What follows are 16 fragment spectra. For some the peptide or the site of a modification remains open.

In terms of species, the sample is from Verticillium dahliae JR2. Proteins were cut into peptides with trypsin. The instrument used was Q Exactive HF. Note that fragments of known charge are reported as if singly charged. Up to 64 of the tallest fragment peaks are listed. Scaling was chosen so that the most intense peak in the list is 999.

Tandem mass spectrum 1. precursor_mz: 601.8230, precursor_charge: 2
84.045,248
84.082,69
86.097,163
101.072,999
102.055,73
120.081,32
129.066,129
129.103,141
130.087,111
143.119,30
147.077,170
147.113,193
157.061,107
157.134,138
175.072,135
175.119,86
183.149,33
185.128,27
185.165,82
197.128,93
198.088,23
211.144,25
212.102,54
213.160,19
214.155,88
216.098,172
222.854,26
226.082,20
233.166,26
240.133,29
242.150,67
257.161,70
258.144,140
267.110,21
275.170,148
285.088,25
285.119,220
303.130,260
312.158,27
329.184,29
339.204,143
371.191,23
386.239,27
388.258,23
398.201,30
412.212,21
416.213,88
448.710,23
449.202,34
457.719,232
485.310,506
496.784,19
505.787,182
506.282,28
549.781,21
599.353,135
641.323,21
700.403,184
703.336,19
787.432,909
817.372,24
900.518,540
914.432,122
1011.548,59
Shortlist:
  SSQLSTNPLQK (0.99)
Matched intensity: 82%
Organism: Verticillium dahliae
Cleavage: one end was not made by the enzyme
Fragment matches: 84.045: imm. Q-NH3; 84.082: imm. K-NH3; 86.097: imm. L/I; 101.072: imm. Q; 129.103: y1-H2O; 130.087: y1-NH3; 147.077: a2; 147.113: y1; 157.061: b2-H2O; 175.072: b2; 183.149: internal-PL-CO; 198.088: internal-SQ-H2O; 211.144: internal-PL; 212.102: internal-NP; 214.155: internal-QL-CO; 216.098: internal-SQ; 242.150: internal-QL; 257.161: y2-H2O; 258.144: y2-NH3; 275.170: y2; 285.119: b3-H2O; 303.130: b3; 329.184: internal-SQL; 339.204: internal-PLQ; 388.258: y3; 398.201: b4-H2O; 416.213: b4; 485.310: y4; 505.787: y9-H2O++; 506.282: y9-NH3++; 599.353: y5; 700.403: y6; 787.432: y7; 900.518: y8; 1011.548: y9-NH3

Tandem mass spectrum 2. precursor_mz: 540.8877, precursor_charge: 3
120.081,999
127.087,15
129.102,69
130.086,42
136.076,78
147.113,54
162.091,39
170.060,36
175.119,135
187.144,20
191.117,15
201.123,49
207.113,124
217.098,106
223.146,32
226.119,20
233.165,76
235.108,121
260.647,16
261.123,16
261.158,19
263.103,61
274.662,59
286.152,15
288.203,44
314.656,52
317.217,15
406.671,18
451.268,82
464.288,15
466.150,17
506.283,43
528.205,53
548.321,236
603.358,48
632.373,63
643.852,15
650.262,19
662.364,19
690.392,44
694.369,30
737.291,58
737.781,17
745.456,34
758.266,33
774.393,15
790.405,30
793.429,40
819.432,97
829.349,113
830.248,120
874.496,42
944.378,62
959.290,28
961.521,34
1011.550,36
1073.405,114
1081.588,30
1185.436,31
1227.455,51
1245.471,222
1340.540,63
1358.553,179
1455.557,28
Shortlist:
  FDIGDEDENPYIR with a calcium ion in place of two protons (+37.947 Da) (unlocalised) (0.90)
Fragment matches: 120.081: imm. F; 136.076: imm. Y; 175.119: y1; 235.108: a2; 261.123: internal-PY; 263.103: b2; 274.662: y4++; 288.203: y2; 406.671: y6-NH3++; 451.268: y3; 528.205: y8-H2O++; 548.321: y4; 662.364: y5; 737.291: y12++; 829.349: y6; 944.378: y7; 959.290: b8; 1073.405: y8; 1227.455: y10-H2O; 1245.471: y10; 1340.540: y11-H2O; 1358.553: y11; 1455.557: y12-H2O

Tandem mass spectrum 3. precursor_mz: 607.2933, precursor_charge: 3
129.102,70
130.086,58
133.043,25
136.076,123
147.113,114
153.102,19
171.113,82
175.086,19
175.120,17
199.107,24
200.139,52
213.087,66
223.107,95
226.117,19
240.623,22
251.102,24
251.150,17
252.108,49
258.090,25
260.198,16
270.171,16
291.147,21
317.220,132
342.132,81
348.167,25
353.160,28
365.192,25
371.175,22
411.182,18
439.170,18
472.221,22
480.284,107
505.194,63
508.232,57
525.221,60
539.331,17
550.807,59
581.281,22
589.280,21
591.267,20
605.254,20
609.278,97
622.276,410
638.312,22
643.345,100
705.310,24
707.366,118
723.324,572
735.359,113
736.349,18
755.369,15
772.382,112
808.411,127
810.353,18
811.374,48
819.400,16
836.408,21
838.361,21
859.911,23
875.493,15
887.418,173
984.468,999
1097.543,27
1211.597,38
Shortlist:
  TPC[+57.0215]LHNLPDEYYGLK (0.99)
Matched intensity: 86%
Organism: Verticillium dahliae
Cleavage: one end was not made by the enzyme
Fragment matches: 129.102: y1-H2O; 130.086: y1-NH3; 133.043: imm. C(cam); 136.076: imm. Y; 147.113: y1; 171.113: a2; 199.107: b2; 213.087: internal-PD; 251.150: internal-LH; 252.108: internal-HN; 258.090: internal-PC[+57.0215]; 260.198: y2; 317.220: y3; 342.132: internal-PDE; 353.160: b6-H2O++; 365.192: internal-LHN; 371.175: internal-PC[+57.0215]L; 411.182: internal-C[+57.0215]LH; 472.221: b4; 480.284: y4; 505.194: internal-PDEY; 508.232: internal-PC[+57.0215]LH; 525.221: internal-C[+57.0215]LHN; 589.280: b10++; 591.267: b5-H2O; 609.278: b5; 622.276: internal-PC[+57.0215]LHN; 643.345: y5; 705.310: b6-H2O; 723.324: b6; 735.359: internal-PC[+57.0215]LHNL; 755.369: y6-NH3; 772.382: y6; 808.411: a7; 811.374: y13++; 836.408: b7; 859.911: y14++; 887.418: y7; 984.468: y8; 1097.543: y9; 1211.597: y10

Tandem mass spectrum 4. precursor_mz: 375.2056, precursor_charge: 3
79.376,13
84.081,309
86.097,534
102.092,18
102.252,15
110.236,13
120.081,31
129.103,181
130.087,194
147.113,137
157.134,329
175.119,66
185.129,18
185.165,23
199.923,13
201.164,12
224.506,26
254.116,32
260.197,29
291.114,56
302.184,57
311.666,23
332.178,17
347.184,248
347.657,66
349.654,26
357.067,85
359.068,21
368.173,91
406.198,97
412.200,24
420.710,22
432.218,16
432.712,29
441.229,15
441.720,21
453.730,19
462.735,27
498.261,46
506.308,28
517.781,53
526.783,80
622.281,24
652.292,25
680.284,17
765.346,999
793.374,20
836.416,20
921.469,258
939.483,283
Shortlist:
  AIVGASLDVIK, carrying a calcium ion in place of two protons (+37.947 Da) at an undetermined site (0.90)
Fragment matches: 84.081: imm. K-NH3; 86.097: imm. L/I; 129.103: y1-H2O; 130.087: y1-NH3; 147.113: y1; 157.134: a2; 185.129: b2; 260.197: y2; 412.200: y8-NH3++; 420.710: y8++; 517.781: y10-H2O++; 526.783: y10++; 765.346: b8; 921.469: y9-H2O; 939.483: y9

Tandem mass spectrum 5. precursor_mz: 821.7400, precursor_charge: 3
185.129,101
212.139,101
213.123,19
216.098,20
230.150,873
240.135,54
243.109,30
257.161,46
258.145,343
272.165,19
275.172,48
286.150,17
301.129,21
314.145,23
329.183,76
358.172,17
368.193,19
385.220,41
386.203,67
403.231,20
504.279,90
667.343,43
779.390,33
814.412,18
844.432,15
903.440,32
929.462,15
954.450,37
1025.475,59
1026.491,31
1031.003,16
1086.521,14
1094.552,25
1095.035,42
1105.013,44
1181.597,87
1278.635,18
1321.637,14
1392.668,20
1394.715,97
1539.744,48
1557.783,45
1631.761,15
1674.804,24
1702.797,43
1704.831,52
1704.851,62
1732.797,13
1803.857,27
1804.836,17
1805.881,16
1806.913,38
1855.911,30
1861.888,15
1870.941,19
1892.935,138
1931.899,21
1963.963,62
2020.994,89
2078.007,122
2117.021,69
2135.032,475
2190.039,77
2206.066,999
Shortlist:
  [+57.0215]-SIAGGGASTFYGRPGVNFYTQQK (0.70)
Fragment matches: 185.129: internal-IA; 216.098: internal-GAS; 230.150: a2; 240.135: b2-H2O; 243.109: internal-AGGG; 257.161: y2-H2O; 258.145: b2; 275.172: y2; 329.183: b3; 358.172: internal-TQQ; 368.193: b4-H2O; 385.220: y3-H2O; 386.203: b4; 403.231: y3; 504.279: y4; 667.343: y5; 779.390: y13++; 814.412: y6; 1031.003: b20++; 1086.521: b21-NH3++; 1095.035: b21++; 1181.597: y10; 1394.715: y12; 1557.783: y13; 1704.851: y14; 1805.881: y15; 1892.935: y16; 1963.963: y17; 2020.994: y18; 2078.007: y19; 2117.021: y20-H2O; 2135.032: y20; 2206.066: y21

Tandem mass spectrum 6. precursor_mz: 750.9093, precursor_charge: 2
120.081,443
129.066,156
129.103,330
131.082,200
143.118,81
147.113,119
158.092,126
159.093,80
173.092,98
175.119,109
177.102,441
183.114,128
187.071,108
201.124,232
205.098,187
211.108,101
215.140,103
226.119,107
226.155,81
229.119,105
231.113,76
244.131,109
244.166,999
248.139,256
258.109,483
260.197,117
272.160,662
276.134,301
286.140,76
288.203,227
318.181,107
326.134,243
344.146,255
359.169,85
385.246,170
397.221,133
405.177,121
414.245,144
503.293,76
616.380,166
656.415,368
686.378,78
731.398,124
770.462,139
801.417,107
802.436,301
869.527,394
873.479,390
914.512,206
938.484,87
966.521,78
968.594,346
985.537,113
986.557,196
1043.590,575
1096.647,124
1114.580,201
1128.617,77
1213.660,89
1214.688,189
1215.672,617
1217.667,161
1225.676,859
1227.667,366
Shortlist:
  EVDIGLAADIGSLAR isolated at M+1 (0.99)
Matched intensity: 29%
Organism: Verticillium dahliae
Fragment matches: 158.092: y1-NH3; 175.119: y1; 201.124: a2; 211.108: b2-H2O; 229.119: b2; 258.109: internal-AAD; 272.160: internal-SLA; 286.140: internal-DIG; 326.134: b3-H2O; 344.146: b3; 503.293: y5; 616.380: y6; 731.398: y7; 802.436: y8; 873.479: y9; 986.557: y10; 1043.590: y11

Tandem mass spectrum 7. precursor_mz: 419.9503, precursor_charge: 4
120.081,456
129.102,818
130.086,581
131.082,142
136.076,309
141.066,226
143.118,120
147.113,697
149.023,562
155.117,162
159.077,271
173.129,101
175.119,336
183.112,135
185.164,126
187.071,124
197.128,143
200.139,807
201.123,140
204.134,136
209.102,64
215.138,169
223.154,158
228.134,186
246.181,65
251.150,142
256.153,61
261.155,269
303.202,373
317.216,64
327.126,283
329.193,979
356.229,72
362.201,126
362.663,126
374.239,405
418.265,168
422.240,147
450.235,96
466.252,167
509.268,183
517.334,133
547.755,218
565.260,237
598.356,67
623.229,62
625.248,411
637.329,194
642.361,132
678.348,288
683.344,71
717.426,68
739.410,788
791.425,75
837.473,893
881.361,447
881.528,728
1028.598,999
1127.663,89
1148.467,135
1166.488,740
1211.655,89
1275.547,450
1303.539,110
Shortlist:
  GELVSEVEIGDHAGVK, carrying a calcium ion in place of two protons (+37.947 Da) at an undetermined site (0.90)
Organism: Verticillium dahliae
Fragment matches: 129.102: y1-H2O; 130.086: y1-NH3; 147.113: y1; 159.077: a2; 187.071: b2; 228.134: internal-AGV; 246.181: y2; 256.153: y5++; 303.202: y3; 356.229: y4-H2O; 374.239: y4; 683.344: y7; 881.361: b8; 1148.467: b11-H2O; 1166.488: b11; 1275.547: a12; 1303.539: b12

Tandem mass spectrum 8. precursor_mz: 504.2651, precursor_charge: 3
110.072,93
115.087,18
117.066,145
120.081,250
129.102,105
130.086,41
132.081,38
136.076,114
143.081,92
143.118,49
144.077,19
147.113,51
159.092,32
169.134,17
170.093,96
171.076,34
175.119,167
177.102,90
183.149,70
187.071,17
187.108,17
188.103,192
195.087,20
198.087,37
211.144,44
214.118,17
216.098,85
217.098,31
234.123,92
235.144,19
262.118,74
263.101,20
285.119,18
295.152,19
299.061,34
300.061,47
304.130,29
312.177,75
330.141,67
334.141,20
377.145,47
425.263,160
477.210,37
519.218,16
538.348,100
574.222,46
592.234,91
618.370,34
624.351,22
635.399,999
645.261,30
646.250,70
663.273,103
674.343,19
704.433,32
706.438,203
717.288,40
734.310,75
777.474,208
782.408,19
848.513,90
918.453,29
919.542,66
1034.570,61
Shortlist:
  [+57.0215]-SANFDAAAAPLLHR (0.75)
Fragment matches: 110.072: imm. H; 115.087: internal-AA-CO; 117.066: a1; 120.081: imm. F; 143.081: internal-AA; 175.119: y1; 183.149: internal-PL-CO; 187.071: internal-DA; 188.103: a2; 198.087: b2-H2O; 211.144: internal-PL; 214.118: internal-AAA; 216.098: b2; 234.123: internal-NF-CO; 262.118: internal-NF; 263.101: internal-FD; 295.152: y2-NH3; 312.177: y2; 330.141: b3; 334.141: internal-FDA; 377.145: internal-NFD; 425.263: y3; 477.210: b4; 538.348: y4; 574.222: b5-H2O; 592.234: b5; 618.370: y5-NH3; 635.399: y5; 645.261: b6-H2O; 646.250: b6-NH3; 663.273: b6; 706.438: y6; 717.288: b7-NH3; 734.310: b7; 777.474: y7; 848.513: y8; 919.542: y9; 1034.570: y10

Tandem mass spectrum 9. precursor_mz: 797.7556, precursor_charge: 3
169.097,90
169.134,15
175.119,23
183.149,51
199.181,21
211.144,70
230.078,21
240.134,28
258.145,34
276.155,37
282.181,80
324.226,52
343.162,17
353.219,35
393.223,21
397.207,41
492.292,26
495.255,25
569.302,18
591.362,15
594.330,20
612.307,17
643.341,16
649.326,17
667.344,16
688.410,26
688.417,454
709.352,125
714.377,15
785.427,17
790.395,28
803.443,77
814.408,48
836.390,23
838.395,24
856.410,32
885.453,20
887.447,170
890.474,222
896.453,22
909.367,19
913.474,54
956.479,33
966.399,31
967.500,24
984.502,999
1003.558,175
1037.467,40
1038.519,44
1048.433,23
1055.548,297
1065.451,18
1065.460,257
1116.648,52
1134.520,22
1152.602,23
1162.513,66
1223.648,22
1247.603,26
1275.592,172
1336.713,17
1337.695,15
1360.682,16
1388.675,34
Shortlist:
  VGNPALDFVAAPALAPPTAQVDEK (0.90)
Matched intensity: 48%
Cleavage: one end was not made by the enzyme
Fragment matches: 169.097: internal-PA; 240.134: internal-AAP; 258.145: y2-H2O; 276.155: y2; 282.181: internal-PAL; 343.162: internal-QVD; 353.219: internal-APAL; 397.207: internal-PALD; 495.255: internal-PPTAQ; 643.341: internal-PALDFV; 649.326: b7-H2O; 667.344: b7; 790.395: y7; 814.408: b8; 887.447: y8; 896.453: b9-NH3; 913.474: b9; 967.500: b10-NH3; 984.502: b10; 1038.519: b11-NH3; 1055.548: b11; 1152.602: b12; 1223.648: b13; 1336.713: b14

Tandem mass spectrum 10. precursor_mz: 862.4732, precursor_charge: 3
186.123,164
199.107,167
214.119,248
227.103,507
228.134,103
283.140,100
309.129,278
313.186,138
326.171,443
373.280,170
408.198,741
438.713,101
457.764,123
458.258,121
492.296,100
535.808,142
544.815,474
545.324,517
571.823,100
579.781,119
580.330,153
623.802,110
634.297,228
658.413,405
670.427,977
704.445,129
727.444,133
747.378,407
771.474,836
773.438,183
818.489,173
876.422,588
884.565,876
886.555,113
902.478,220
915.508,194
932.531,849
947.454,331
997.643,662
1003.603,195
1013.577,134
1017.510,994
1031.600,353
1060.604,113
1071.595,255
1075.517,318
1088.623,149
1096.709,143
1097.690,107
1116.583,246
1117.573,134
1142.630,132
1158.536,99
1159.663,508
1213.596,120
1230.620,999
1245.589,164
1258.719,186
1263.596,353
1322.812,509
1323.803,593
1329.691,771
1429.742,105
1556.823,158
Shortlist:
  H[+57.0215]NVPEIEAQTSPEVLLTPLTIAR (0.50)
  [+57.0215]-HNVPEIEAQTSPEVLLTPLTIAR (0.15)
The peaks do not settle the modification site.
Fragment matches for the first candidate: 309.129: b2; 326.171: internal-VPE; 408.198: b3; 438.713: b7++; 579.781: b10-H2O++; 634.297: b5; 670.427: y6; 747.378: b6; 771.474: y7; 876.422: b7; 884.565: y8; 947.454: b8; 997.643: y9; 1075.517: b9; 1096.709: y10; 1158.536: b10-H2O; 1245.589: b11-H2O; 1263.596: b11; 1322.812: y12

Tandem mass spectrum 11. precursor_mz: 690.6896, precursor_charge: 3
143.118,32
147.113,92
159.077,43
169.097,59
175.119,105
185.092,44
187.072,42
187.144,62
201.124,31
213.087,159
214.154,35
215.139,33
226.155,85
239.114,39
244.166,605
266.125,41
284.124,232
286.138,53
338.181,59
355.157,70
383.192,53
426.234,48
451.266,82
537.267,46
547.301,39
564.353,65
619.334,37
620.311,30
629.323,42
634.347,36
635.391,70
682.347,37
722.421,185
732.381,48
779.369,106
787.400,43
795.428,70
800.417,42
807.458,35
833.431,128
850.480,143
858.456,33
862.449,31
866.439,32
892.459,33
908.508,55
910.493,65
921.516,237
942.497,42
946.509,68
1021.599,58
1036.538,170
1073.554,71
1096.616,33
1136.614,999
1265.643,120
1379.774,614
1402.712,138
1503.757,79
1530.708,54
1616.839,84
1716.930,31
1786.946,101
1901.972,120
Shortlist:
  APDAVLTHQTN[+0.9840]AQSALLYR (0.95)
Matched intensity: 36%
Fragment matches: 169.097: b2; 175.119: y1; 284.124: b3; 286.138: internal-DAV; 338.181: y2; 355.157: b4; 383.192: internal-PDAV; 451.266: y3; 564.353: y4; 635.391: y5; 722.421: y6; 787.400: b8-H2O; 800.417: y14-NH3++; 850.480: y7; 858.456: y15++; 921.516: y8; 942.497: y17-H2O++; 1036.538: y9; 1265.643: y11; 1402.712: y12; 1503.757: y13; 1616.839: y14; 1786.946: y16; 1901.972: y17

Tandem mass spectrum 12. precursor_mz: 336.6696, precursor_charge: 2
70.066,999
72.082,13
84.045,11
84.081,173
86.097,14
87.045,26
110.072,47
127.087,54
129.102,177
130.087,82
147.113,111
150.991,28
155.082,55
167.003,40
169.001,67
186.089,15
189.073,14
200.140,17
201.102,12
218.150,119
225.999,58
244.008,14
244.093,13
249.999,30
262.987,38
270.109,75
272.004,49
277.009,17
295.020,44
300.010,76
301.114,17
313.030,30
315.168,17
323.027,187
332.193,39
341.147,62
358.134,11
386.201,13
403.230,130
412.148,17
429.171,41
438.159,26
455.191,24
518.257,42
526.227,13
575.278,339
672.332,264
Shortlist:
  PGDANAK (0.99)
Matched intensity: 77%
Cleavage: one end was not made by the enzyme
Fragment matches: 70.066: imm. P; 84.081: imm. K-NH3; 127.087: a2; 129.102: y1-H2O; 130.087: y1-NH3; 147.113: y1; 155.082: b2; 186.089: internal-AN; 200.140: y2-H2O; 218.150: y2; 244.093: internal-GDA; 270.109: b3; 301.114: internal-DAN; 315.168: y3-NH3; 332.193: y3; 341.147: b4; 358.134: internal-GDAN; 386.201: y4-NH3; 403.230: y4; 438.159: b5-NH3; 455.191: b5; 518.257: y5; 526.227: b6; 575.278: y6; 672.332: precursor

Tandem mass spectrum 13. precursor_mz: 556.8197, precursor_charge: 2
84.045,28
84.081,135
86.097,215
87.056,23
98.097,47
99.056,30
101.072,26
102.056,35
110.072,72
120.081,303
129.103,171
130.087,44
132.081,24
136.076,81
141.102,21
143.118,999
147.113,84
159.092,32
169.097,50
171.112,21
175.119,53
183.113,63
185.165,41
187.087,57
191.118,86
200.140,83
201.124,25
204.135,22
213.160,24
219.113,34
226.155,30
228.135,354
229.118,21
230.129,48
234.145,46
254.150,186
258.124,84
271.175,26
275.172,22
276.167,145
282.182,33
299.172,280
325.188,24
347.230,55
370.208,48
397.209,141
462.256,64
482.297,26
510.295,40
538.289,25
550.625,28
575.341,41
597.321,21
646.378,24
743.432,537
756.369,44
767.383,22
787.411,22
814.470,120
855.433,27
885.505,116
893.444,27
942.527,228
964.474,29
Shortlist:
  [+57.0215]-LGAAPALDLSK (0.85)
Matched intensity: 69%
Fragment matches: 84.081: imm. K-NH3; 86.097: imm. L/I; 129.103: y1-H2O; 130.087: y1-NH3; 141.102: internal-AP-CO; 143.118: a1; 147.113: y1; 169.097: internal-AP; 171.112: b1; 183.113: internal-LS-H2O; 200.140: a2; 201.124: internal-LS; 228.135: b2; 229.118: internal-LD; 234.145: y2; 271.175: a3; 282.182: internal-PAL; 299.172: b3; 347.230: y3; 370.208: b4; 397.209: internal-PALD; 462.256: y4; 510.295: internal-PALDL; 575.341: y5; 597.321: internal-PALDLS; 646.378: y6; 743.432: y7; 814.470: y8; 885.505: y9; 942.527: y10

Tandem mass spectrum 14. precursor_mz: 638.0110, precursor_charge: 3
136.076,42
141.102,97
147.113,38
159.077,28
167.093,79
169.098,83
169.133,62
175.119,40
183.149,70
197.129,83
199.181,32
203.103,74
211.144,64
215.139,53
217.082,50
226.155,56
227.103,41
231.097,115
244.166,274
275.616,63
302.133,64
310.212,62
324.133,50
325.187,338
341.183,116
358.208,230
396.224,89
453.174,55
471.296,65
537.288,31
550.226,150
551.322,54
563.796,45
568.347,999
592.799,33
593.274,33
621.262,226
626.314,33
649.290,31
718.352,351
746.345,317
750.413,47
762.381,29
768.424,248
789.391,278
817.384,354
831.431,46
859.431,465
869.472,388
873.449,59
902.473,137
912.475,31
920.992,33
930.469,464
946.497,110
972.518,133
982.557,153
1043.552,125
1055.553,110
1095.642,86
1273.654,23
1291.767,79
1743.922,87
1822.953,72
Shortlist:
  VAPEEHPGLLTEAPINPK (0.75)
Fragment matches: 141.102: internal-AP-CO; 147.113: y1; 169.098: internal-AP; 183.149: internal-PI-CO; 197.129: internal-LT-H2O; 203.103: internal-TE-CO; 211.144: internal-PI; 215.139: internal-LT; 226.155: y2-H2O; 227.103: internal-PE; 231.097: internal-TE; 244.166: y2; 302.133: internal-TEA; 325.187: internal-PIN; 341.183: y3-NH3; 358.208: y3; 396.224: internal-APIN; 471.296: y4; 551.322: y5-NH3; 563.796: b11-H2O++; 568.347: y5; 750.413: y7-H2O; 768.424: y7; 789.391: a8; 817.384: b8; 869.472: y8; 902.473: a9; 930.469: b9; 982.557: y9; 1043.552: b10; 1095.642: y10; 1273.654: b12

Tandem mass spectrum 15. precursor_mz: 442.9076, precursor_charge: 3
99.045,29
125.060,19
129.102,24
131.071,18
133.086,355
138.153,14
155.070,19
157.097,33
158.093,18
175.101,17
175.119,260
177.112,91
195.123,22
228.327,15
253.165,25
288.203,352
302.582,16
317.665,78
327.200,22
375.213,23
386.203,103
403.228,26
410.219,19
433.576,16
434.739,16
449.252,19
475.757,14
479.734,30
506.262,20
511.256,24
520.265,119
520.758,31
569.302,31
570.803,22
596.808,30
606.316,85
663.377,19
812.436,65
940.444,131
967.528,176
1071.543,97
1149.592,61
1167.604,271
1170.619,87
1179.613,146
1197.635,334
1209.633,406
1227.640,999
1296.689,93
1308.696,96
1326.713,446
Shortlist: no peptide assigned

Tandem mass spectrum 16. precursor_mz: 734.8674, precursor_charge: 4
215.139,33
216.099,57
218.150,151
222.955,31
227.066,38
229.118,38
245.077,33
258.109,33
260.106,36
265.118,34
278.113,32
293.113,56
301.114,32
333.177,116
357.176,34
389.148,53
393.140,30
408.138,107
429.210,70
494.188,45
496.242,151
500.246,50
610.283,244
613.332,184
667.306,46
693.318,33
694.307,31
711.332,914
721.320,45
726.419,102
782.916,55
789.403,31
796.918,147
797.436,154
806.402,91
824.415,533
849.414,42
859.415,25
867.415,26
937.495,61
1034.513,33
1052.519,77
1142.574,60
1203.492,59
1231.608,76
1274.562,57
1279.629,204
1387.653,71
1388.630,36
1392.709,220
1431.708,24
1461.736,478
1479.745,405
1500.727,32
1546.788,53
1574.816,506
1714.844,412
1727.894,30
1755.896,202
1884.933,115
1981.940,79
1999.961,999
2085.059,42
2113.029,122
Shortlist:
  KANDAILASEEHLSIYEDLLTNYDAK (0.99)
Matched intensity: 83%
Cleavage: one end was not made by the enzyme
Fragment matches: 215.139: internal-LT; 216.099: internal-TN; 218.150: y2; 227.066: internal-ED-H2O; 229.118: internal-DL; 245.077: internal-ED; 265.118: internal-YE-CO; 278.113: internal-NY; 293.113: internal-YE; 301.114: internal-AND; 333.177: y3; 393.140: internal-NYD; 408.138: internal-YED; 429.210: b4; 494.188: internal-TNYD; 496.242: y4; 500.246: b5; 610.283: y5; 613.332: b6; 693.318: y6-H2O; 694.307: y6-NH3; 711.332: y6; 726.419: b7; 796.918: b15++; 806.402: y7-H2O; 824.415: y7; 937.495: y8; 1034.513: y9-H2O; 1052.519: y9; 1142.574: b11; 1279.629: b12; 1392.709: b13; 1461.736: b14-H2O; 1479.745: b14; 1574.816: b15-H2O; 1727.894: a16; 1755.896: b16; 1884.933: b17; 1981.940: b18-H2O; 1999.961: b18; 2085.059: a19; 2113.029: b19